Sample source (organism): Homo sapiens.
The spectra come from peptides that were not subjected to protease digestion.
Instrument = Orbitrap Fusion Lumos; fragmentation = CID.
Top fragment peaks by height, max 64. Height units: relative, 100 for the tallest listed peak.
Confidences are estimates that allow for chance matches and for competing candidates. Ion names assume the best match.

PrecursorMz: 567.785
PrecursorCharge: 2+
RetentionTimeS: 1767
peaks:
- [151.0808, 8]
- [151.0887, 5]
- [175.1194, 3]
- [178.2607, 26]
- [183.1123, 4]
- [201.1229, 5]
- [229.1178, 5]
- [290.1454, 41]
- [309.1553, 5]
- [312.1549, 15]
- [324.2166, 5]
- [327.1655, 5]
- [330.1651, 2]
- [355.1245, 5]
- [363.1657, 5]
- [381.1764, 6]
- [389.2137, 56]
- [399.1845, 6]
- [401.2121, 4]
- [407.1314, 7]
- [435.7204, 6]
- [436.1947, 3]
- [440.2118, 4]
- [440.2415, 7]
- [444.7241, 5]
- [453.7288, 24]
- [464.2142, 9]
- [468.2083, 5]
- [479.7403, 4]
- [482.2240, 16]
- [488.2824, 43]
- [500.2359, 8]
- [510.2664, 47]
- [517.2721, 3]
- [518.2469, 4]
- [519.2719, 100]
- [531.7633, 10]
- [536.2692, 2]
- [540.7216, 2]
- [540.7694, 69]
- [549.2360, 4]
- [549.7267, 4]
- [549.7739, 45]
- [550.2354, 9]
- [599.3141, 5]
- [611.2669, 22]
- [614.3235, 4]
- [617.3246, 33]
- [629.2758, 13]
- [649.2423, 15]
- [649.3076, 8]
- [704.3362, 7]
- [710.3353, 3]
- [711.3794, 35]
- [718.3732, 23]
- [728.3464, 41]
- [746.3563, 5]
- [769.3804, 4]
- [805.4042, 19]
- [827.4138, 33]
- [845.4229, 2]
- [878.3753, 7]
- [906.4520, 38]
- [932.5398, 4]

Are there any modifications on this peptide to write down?
No, none.

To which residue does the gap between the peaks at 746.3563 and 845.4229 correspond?
Peak-to-peak difference 99.0666; matches valine (V), residue mass 99.0684.

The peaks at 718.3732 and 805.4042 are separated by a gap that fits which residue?
The step is 87.0310; serine (S) has residue mass 87.0320 and matches it.

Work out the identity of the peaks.
y1 175.1194
y2 290.1454
y3 389.2137
y4 488.2824
y5 617.3246
y6 718.3732
y7 805.4042
y8 906.4520
y8²⁺ 453.7288
b2 229.1178
b3 330.1651
b5 518.2469
b7 746.3563
b8 845.4229
y5-H2O 599.3141
y8-H2O²⁺ 444.7241
b3-H2O 312.1549
b4-H2O 399.1845
b5-H2O 500.2359
b6-H2O 629.2758
b7-H2O 728.3464
b8-H2O 827.4138
a2 201.1229

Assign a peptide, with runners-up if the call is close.
1) EVTSTEVVDR: 0.99

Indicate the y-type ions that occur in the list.
y1, y2, y3, y4, y5, y6, y7 and y8.

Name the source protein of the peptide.
Rho guanine nucleotide exchange factor 40 (ARHGEF40, Q8TER5), residues 1041 to 1050.